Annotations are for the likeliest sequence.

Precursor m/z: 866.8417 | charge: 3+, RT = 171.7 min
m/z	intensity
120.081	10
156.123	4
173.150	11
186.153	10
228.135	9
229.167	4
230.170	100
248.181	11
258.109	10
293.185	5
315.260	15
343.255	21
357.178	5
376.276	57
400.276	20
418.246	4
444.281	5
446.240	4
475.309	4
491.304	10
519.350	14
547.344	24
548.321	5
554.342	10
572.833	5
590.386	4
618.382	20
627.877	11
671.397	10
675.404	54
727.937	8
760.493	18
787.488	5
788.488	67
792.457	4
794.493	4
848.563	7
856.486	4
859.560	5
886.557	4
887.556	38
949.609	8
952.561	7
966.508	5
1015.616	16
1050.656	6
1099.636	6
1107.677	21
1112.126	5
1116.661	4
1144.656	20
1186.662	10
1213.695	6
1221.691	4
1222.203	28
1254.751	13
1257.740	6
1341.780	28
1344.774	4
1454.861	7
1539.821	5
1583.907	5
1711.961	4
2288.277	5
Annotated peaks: whole tag at 230.17; b6 at 788.49; y1 at 376.28; b5 at 675.40; b7 at 887.56; y8 at 1341.78; b3 at 547.34; b1 at 343.26; y6 at 1107.68; b4 at 618.38; b2 at 400.28; b9 at 1144.66; a6 at 760.49; b8 at 1015.62; a1 at 315.26; a3 at 519.35; y7 at 1254.75; y7 2+ at 627.88; F immonium at 120.08; y2 at 491.30; int QE at 258.11; y6 2+ at 554.34; y8 2+ at 671.40; int VQ at 228.14; y4 at 949.61; y9 2+ at 727.94; y9 at 1454.86; y3 at 848.56; b10 at 1257.74; y5 at 1050.66; b17 2+ at 1112.13; a7 at 859.56; int VQE at 357.18; y10 at 1583.91; y10 2+ at 792.46; y11 2+ at 856.49; a9 at 1116.66; y4 2+ at 475.31; b11 at 1344.77; a4 at 590.39; y11 at 1711.96
Ranking:
- (+229.16)-LGFAGLVQEISFGTTK(+229.16)DK(+229.16) (prob. 99%)
PTMs: a TMT 6/10/11-plex tag on the N-terminus, a TMT 6/10/11-plex tag on K16 and a TMT 6/10/11-plex tag on K18
Calculated monoisotopic mass: 2597.5037 Da
Share of listed intensity explained: 82%
Source protein: T-complex protein 1 subunit epsilon (CCT5, P48643)
Protein positions: 353-370
Taxon: Homo sapiens
Measured neutral mass: 2597.503 Da

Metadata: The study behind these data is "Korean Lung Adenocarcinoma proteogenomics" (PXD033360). Taxonomy: Homo sapiens. Recorded for this sample: material: lung tissue; clinical group: never-smoker lung adenocarcinoma without EGFR or ALK alteration; extract: tryptic peptides, high-pH reversed-phase fraction, global proteome; fraction: 1. The proteins were cleaved with trypsin. Note that the data were acquired on Q Exactive with HCD fragmentation.